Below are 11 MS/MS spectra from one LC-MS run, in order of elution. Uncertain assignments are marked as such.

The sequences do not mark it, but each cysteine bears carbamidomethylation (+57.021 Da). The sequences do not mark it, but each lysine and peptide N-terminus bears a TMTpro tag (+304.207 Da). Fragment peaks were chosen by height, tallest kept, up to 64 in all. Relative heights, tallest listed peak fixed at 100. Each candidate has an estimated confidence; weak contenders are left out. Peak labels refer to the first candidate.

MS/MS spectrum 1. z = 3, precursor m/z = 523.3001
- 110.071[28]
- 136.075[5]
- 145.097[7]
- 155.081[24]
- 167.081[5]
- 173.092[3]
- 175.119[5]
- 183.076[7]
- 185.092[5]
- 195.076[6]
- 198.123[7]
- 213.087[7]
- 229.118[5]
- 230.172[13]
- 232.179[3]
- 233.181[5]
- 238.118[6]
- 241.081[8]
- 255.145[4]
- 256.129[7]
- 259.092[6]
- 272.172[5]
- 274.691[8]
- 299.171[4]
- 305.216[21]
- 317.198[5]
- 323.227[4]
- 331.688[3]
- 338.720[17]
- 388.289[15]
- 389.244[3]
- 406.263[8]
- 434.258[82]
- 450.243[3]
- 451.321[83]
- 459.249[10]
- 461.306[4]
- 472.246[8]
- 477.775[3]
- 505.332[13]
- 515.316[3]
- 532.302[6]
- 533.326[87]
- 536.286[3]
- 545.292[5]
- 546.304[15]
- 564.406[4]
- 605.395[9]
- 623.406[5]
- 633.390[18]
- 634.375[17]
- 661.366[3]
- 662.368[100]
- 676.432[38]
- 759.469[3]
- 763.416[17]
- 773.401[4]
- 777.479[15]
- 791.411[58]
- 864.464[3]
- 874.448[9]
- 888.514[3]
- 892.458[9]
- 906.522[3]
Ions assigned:
274.691 y2^2
305.216 cleaved tag
338.720 y3^2
451.321 y1
459.249 y5-17^2
505.332 b2
634.375 b3
676.432 y3
763.416 b4
864.464 a5
874.448 b5-18
892.458 b5
Ranked matches:
* LSEEEQPK - leaning

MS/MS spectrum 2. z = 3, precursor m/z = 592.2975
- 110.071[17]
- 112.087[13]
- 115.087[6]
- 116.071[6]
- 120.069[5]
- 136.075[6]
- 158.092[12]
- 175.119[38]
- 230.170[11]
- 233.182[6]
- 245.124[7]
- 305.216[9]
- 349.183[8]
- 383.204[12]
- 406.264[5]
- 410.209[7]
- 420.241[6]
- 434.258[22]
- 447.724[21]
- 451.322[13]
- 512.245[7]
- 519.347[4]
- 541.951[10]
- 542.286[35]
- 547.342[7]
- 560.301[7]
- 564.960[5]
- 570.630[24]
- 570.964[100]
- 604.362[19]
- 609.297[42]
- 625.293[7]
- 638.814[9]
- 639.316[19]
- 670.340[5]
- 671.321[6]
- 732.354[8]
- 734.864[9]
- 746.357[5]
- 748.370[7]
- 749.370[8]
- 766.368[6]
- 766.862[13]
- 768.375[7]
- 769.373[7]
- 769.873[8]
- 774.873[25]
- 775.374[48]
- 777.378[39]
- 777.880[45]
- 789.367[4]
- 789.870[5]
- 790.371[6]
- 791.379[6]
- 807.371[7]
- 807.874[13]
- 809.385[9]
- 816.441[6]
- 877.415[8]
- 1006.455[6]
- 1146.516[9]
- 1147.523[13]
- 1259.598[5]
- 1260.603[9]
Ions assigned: no ion series assigned
Ranked matches: unidentified

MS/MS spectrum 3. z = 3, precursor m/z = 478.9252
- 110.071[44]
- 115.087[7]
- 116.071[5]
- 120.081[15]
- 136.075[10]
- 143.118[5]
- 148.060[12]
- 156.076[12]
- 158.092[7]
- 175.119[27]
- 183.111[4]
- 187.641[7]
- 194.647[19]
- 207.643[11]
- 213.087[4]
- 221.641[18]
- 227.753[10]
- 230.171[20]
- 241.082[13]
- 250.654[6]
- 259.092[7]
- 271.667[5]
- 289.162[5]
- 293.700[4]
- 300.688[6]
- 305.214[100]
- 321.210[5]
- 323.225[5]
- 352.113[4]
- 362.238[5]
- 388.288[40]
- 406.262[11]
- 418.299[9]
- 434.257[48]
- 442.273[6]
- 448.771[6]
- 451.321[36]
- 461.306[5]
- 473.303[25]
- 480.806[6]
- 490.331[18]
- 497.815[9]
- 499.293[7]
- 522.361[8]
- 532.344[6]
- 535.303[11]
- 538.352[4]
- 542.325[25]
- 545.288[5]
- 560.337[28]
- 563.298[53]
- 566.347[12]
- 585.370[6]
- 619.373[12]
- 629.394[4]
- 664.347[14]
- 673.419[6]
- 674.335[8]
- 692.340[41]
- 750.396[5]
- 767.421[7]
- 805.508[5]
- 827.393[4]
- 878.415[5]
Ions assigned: no ion series assigned
Ranked matches: no reliable match

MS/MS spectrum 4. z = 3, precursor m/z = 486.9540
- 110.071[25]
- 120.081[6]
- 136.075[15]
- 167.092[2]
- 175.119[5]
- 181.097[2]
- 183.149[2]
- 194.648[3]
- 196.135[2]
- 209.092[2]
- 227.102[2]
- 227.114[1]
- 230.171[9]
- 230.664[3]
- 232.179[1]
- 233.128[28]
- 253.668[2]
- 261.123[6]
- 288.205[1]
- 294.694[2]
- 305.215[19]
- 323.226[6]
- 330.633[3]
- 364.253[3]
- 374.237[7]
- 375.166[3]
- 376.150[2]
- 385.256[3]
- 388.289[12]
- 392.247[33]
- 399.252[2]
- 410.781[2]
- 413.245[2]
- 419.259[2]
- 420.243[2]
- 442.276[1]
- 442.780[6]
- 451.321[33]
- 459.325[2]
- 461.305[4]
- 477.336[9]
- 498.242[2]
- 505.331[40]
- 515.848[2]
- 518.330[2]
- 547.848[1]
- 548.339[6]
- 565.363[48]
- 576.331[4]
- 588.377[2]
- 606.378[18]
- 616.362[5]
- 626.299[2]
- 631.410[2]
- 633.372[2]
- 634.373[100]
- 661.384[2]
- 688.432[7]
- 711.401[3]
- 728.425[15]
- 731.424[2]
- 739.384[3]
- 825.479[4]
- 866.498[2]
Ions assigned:
136.075 imm Y
209.092 EP-18 internal
227.102 EP internal
233.128 PY-28 internal
261.123 PY internal
305.215 cleaved tag
364.253 a1
375.166 PYN internal
392.247 b1
413.245 y4^2
451.321 y1
477.336 a2
505.331 b2
548.339 y2-17
565.363 y2
606.378 a3
616.362 b3-18
634.373 b3
711.401 y3-17
728.425 y3
731.424 b4
825.479 y4
Ranked matches:
* SLEPYNK - fairly confident
Modified residues: only the fixed ones
Calculated mass: 1457.8375 Da

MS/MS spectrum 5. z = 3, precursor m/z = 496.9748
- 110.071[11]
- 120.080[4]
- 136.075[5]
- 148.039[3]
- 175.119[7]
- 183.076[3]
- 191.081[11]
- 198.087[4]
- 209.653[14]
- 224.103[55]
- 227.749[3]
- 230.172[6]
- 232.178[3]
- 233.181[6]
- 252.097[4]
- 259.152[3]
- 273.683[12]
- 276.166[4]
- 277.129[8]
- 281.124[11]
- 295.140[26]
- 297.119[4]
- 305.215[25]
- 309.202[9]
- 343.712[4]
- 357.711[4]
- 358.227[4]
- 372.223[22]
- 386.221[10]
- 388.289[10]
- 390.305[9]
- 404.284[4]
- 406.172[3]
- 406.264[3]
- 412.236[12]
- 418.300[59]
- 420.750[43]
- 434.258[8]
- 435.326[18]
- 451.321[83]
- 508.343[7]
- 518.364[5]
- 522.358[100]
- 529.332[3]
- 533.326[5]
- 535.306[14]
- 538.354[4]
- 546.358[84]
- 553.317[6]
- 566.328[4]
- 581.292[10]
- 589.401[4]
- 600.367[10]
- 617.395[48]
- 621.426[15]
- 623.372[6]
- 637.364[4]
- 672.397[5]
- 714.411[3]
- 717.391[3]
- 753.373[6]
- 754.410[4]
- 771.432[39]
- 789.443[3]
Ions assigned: no ion series assigned
Ranked matches: no confident match

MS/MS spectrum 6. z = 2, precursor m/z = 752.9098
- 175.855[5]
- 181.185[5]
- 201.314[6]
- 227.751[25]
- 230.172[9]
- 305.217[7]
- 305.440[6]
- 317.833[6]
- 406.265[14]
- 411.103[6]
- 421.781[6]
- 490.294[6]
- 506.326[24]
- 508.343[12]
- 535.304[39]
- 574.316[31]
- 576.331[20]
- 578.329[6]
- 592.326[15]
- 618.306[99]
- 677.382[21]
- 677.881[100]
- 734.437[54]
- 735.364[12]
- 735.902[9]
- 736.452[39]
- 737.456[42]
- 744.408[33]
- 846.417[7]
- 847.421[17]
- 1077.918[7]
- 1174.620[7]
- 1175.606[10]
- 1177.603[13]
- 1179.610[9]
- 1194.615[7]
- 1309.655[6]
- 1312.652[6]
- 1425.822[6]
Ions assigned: no ion series assigned
Ranked matches: not identified

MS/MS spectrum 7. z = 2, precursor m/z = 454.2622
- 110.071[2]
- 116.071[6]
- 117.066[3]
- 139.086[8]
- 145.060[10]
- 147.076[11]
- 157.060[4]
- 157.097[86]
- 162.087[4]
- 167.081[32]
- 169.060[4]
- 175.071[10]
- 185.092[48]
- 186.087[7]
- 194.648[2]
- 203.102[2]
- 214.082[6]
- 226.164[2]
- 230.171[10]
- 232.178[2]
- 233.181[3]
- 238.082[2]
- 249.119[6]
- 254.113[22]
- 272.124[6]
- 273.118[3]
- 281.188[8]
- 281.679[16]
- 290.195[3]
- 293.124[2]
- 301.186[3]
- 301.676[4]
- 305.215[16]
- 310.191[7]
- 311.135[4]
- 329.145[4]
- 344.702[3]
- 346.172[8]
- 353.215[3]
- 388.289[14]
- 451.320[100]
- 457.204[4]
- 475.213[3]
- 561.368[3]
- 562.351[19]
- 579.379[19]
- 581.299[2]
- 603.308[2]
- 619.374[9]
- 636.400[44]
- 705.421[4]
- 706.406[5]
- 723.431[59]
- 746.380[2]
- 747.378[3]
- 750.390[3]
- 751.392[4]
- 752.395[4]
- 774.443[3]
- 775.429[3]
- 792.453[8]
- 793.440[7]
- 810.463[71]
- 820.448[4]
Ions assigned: no ion series assigned
Ranked matches: no peptide assigned

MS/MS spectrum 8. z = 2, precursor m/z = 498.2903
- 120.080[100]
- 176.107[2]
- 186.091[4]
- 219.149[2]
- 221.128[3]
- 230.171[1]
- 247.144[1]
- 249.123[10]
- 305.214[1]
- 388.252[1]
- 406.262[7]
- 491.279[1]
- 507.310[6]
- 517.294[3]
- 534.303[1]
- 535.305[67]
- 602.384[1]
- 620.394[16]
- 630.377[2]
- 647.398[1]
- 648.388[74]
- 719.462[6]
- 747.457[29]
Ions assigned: no ion series assigned
Ranked matches: no reliable match

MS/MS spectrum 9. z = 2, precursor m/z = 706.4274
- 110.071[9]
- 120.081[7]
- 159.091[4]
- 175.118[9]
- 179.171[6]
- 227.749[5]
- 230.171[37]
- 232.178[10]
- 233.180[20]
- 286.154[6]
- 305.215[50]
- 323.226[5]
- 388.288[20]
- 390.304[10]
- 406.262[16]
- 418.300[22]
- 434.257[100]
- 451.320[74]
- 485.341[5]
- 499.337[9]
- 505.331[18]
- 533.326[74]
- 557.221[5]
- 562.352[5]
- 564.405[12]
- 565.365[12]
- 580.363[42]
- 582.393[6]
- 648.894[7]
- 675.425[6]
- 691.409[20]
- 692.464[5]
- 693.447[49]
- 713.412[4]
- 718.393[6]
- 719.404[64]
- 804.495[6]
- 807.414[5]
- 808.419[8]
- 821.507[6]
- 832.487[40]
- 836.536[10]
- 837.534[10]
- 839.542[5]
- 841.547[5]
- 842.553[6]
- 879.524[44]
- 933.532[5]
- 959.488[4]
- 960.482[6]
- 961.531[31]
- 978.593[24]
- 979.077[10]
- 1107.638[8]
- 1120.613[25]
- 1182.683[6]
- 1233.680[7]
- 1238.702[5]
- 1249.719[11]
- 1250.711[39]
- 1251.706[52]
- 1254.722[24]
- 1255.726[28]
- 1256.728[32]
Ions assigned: no ion series assigned
Ranked matches: none found

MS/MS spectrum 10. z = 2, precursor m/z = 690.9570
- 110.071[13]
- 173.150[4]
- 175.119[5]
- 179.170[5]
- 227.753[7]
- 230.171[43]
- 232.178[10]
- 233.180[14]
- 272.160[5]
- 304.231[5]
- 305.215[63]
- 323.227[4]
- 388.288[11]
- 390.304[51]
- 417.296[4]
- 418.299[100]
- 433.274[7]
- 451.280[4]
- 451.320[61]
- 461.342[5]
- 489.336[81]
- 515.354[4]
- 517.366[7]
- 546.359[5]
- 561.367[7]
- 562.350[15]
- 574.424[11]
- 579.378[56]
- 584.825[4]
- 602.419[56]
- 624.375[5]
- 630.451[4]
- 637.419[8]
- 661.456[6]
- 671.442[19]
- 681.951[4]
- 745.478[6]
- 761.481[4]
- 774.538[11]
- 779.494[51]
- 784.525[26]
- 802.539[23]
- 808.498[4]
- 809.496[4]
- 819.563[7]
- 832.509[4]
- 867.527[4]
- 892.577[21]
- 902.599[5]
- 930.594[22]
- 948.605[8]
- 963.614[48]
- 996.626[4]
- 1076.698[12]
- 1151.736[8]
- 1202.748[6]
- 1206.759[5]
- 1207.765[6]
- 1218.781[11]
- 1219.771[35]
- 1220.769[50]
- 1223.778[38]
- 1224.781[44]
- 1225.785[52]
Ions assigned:
272.160 ALS internal
305.215 cleaved tag
390.304 a1
418.299 b1
451.320 y1
461.342 a2
489.336 b2
561.367 y2-18
562.350 y2-17
574.424 a3
579.378 y2
602.419 b3
671.442 b4-18
681.951 precursor-18^2
761.481 y4-18
774.538 a5
779.494 y4
784.525 b5-18
802.539 b5
892.577 y5
902.599 a6
930.594 b6
963.614 y6
Ranked matches:
* IALSIQK - leaning

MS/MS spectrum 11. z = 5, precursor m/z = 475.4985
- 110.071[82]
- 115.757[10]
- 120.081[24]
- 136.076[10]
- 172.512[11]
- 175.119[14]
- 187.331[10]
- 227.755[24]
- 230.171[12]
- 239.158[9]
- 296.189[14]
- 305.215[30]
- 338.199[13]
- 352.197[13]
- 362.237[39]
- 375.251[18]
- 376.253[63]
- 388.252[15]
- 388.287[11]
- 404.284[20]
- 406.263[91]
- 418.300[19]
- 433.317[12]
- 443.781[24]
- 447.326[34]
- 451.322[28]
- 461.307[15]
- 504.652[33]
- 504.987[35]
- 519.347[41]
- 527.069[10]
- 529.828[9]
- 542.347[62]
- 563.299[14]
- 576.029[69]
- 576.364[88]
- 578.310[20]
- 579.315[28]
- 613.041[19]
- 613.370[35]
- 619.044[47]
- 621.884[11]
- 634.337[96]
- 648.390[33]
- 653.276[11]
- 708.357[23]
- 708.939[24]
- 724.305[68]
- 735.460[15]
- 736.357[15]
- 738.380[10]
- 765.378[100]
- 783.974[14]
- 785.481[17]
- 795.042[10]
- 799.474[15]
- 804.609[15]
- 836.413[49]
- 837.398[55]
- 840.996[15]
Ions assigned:
110.071 imm H
175.119 y1
296.189 y5^3
305.215 cleaved tag
375.251 y4^2
406.263 b1
443.781 y5^2
504.652 y11^3
504.987 y11^3 isotope
519.347 b2
529.828 y7^2
542.347 y12^3
576.029 y13^3
576.364 y13^3 isotope
613.370 y9-17^2
619.044 y14^3
621.884 y9^2
648.390 b3
708.939 b10^2
735.460 b11-18^2
Ranked matches:
* TLETLIRLATAHAKAR - fairly confident
Modified residues: only the fixed ones
Calculated mass: 2372.4513 Da

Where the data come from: Species of origin: Homo sapiens. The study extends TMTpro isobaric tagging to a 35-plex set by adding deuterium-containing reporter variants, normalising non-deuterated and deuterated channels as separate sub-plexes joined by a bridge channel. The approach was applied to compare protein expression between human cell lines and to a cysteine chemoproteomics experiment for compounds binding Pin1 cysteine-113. Peptides were generated by digestion with trypsin. Fragmentation = HCD.